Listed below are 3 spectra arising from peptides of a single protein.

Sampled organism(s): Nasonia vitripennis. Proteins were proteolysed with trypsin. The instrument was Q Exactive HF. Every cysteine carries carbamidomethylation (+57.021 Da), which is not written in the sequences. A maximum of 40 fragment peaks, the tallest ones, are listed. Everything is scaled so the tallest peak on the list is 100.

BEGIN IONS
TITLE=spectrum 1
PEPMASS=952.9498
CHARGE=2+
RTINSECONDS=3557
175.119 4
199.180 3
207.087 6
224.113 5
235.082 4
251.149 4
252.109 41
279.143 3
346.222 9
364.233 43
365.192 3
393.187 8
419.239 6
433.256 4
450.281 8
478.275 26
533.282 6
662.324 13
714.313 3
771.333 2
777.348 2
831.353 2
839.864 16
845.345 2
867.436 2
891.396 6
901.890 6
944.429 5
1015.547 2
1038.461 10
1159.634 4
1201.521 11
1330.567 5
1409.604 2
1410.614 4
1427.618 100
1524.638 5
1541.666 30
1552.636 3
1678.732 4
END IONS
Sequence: LIHNPEYFNDENPFR
Reliability: 0.99
Next best: none in contention
Peaks accounted for: 175.119 [y1], 419.239 [y3], 533.282 [y4], 662.324 [y5], 777.348 [y6], 891.396 [y7], 1038.461 [y8], 1201.521 [y9], 1330.567 [y10], 1427.618 [y11], 714.313 [y11++], 1541.666 [y12], 771.333 [y12++], 1678.732 [y13], 839.864 [y13++], 364.233 [b3], 478.275 [b4], 867.436 [b7], 1409.604 [y11-H2O], 1524.638 [y12-NH3], 831.353 [y13-NH3++], 346.222 [b3-H2O], 199.180 [a2], 450.281 [a4], 944.429 [precursor-NH3++], 224.113 [int(HN-CO)], 251.149 [int(IH)], 252.109 [int(HN)], 365.192 [int(IHN)]

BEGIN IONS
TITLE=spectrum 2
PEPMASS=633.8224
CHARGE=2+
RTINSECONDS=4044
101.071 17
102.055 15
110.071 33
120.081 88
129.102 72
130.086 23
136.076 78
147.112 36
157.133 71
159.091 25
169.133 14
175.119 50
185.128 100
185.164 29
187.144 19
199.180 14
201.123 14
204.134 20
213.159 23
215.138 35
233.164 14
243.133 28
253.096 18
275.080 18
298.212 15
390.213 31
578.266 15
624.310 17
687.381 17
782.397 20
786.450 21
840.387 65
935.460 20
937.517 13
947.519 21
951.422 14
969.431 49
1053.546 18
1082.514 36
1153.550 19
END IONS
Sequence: IAIESESFWGK
Reliability: 0.99
Next best: none in contention
Peaks accounted for: 147.112 [y1], 204.134 [y2], 390.213 [y3], 624.310 [y5], 840.387 [y7], 969.431 [y8], 1082.514 [y9], 1153.550 [y10], 185.128 [b2], 298.212 [b3], 129.102 [y1-H2O], 130.086 [y1-NH3], 951.422 [y8-H2O], 157.133 [a2], 215.138 [int(IE-CO)], 243.133 [int(IE)], 102.055 [imm. E], 120.081 [imm. F], 159.091 [imm. W]

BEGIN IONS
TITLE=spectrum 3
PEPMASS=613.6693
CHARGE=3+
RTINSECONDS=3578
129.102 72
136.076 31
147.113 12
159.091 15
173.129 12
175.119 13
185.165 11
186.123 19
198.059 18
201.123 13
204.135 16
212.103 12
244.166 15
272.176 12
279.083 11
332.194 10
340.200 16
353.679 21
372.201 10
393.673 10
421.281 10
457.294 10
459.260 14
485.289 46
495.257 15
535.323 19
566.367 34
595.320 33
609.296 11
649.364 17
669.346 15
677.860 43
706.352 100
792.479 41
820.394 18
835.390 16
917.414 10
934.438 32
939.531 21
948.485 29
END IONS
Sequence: GKWLPPLINNPNYQGK
Reliability: 0.99
Next best: none in contention
Peaks accounted for: 147.113 [y1], 204.135 [y2], 332.194 [y3], 495.257 [y4], 609.296 [y5], 706.352 [y6], 353.679 [y6++], 820.394 [y7], 934.438 [y8], 677.860 [y12++], 186.123 [b2], 372.201 [b3], 485.289 [b4], 340.200 [b6++], 792.479 [b7], 129.102 [y1-H2O], 917.414 [y8-NH3], 669.346 [y12-NH3++], 457.294 [a4], 212.103 [int(NP)], 421.281 [int(LPPL)], 535.323 [int(PPLIN)], 649.364 [int(PPLINN)], 136.076 [imm. Y], 159.091 [imm. W]

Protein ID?
Calnexin (100124226, A0A7M7QIR3).

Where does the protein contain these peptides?
GKWLPPLINNPNYQGK (373-388), LIHNPEYFNDENPFR (393-407), IAIESESFWGK (454-464).

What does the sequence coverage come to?
42 of 571 amino acid residues (7%).